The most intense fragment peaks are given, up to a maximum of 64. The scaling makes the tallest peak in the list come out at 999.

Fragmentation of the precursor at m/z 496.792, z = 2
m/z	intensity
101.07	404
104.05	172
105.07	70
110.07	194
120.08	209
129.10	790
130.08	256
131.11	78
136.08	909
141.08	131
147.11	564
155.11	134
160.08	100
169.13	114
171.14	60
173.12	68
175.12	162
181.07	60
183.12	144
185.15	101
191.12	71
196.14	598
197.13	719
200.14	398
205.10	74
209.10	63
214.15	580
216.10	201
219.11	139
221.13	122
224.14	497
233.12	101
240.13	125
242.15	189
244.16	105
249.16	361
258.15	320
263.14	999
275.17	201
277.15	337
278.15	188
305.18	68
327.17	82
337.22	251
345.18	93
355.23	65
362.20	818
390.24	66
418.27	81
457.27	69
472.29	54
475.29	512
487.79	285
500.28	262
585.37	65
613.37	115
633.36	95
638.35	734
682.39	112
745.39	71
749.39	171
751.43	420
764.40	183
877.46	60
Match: QLIYLSQK
Assignment confidence: 99%
Other possibilities: none in contention
PTMs: none; Calculated mass: 991.5702 Da; Backbone bonds with an ion: 6 of 7; Source protein: Albumin (ALB, P19121); Position in protein: 243-250; Taxon: Gallus gallus; Observed mass: 991.569 Da
Fragment ions: 136.08 = Imm-Y | 362.20 = y3 | 638.35 = y5 | 214.15 = a2 | 147.11 = y1 | 475.29 = y4 | 224.14 = b2-H2O | 751.43 = y6 | 249.16 = int IY-CO | 277.15 = int IY | 258.15 = y2-NH3 | 487.79 = prec-H2O++ | 500.28 = b4-H2O | 130.08 = y1-NH3 | 337.22 = b3-H2O | 216.10 = int SQ | 275.17 = y2 | 242.15 = b2 | 613.37 = b5-H2O | 345.18 = y3-NH3 | 390.24 = int LIY | 355.23 = b3

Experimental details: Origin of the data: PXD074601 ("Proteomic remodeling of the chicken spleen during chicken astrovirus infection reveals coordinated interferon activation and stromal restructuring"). Sample: Gallus gallus. Recorded for this sample: strain: specific-pathogen-free White Leghorn; material: spleen; time: 4 days post-infection. The enzyme used for digestion was trypsin. The instrument used was Q Exactive.